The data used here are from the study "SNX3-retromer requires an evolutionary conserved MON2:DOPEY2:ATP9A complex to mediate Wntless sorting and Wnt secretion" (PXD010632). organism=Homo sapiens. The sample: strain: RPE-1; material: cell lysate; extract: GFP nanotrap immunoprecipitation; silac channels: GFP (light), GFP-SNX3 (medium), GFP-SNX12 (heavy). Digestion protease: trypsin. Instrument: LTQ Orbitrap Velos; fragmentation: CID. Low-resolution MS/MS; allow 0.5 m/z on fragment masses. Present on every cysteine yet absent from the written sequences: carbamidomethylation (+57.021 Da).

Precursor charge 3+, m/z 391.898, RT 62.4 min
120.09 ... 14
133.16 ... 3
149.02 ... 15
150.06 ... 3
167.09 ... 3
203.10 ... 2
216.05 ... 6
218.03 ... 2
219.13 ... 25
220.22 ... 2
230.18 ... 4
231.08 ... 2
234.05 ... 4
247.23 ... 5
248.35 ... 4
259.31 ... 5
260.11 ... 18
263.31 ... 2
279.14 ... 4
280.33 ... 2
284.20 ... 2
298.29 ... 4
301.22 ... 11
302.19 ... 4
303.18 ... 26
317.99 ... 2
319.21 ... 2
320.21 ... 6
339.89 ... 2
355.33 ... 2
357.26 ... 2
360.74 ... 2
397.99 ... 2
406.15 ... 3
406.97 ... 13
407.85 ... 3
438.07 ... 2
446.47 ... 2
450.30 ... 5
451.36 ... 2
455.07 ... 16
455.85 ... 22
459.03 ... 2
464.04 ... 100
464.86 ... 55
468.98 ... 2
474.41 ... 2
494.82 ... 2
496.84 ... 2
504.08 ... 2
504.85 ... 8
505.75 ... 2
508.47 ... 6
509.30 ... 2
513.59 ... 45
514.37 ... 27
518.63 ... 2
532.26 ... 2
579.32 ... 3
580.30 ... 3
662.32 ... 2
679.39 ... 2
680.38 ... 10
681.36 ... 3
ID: FVDK(+4.03)TEWIK(+4.03)
Confidence: 0.99
Modified residues: a SILAC label on K4 and a SILAC label on K9 | Elemental formula: C56H76[2H]8N12O15 | Bond coverage: 7 of 8 | Protein's organism: Homo sapiens | Observed mass: 1172.672 Da | Stretches of unproven order: I8-K9
Fragment matches: imm F 120.09; a2+ 219.13; b5++ 298.29; y6++ 406.97; y3+ 450.30; y3+ isotope 451.36; b7++ 455.85; y7++ 464.04; y8++ 513.59; y4+ 579.32; y5+ 680.38; y5+ isotope 681.36